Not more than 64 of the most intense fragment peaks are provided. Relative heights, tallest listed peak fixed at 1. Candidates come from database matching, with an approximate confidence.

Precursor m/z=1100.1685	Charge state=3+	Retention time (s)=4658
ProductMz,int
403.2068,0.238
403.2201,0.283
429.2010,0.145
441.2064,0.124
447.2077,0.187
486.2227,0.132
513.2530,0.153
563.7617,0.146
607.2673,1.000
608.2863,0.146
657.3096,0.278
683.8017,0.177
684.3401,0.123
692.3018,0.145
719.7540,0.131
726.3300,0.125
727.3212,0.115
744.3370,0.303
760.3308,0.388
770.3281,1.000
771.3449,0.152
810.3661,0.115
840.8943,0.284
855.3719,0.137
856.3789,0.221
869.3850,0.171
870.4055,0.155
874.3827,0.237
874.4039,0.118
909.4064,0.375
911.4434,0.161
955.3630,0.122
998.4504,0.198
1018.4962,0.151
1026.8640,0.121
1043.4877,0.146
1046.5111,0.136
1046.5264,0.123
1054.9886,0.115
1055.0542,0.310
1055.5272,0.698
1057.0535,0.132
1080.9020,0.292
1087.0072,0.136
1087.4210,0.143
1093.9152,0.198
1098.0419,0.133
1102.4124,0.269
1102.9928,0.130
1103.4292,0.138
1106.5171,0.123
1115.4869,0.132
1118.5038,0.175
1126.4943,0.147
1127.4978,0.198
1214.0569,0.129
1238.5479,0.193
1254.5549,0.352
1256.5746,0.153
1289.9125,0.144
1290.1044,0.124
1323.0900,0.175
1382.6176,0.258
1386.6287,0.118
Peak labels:
* 607.2673 = y5
* 770.3281 = y6
* 1254.5549 = y10
* 744.3370 = b7
* 840.8943 = y14^2+
* 657.3096 = b6
* 1382.6176 = y11
* 403.2068 = y3
* 998.4504 = y8
* 1127.4978 = y9 13C
* 869.3850 = y7
* 1126.4943 = y9
* 563.7617 = y9^2+
* 1043.4877 = b10
* 855.3719 = b8-H2O
* 726.3300 = b7-H2O
* 1054.9886 = y18^2+
Putative peptide: VAEDLESEGLM(+15.99)AEEVQAVQQQEVYGM(+15.99)MPR, probability 0.70; else VAEDLESEGLM(+15.99)AEEVQAVQQQEVYGMM(+15.99)PR, probability 0.20
These differ only in where the modification sits.
Species: Homo sapiens | Measured neutral mass: 3297.484 Da

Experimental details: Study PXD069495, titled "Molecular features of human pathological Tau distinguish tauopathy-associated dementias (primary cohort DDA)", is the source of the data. This one is from Homo sapiens. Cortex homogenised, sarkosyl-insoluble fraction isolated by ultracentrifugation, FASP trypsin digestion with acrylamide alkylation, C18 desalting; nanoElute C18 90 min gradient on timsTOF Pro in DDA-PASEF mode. The sample: material: cerebral cortex; clinical group: chronic traumatic encephalopathy; extract: sarkosyl-insoluble fraction. Protease used: trypsin. Instrument: timsTOF Pro.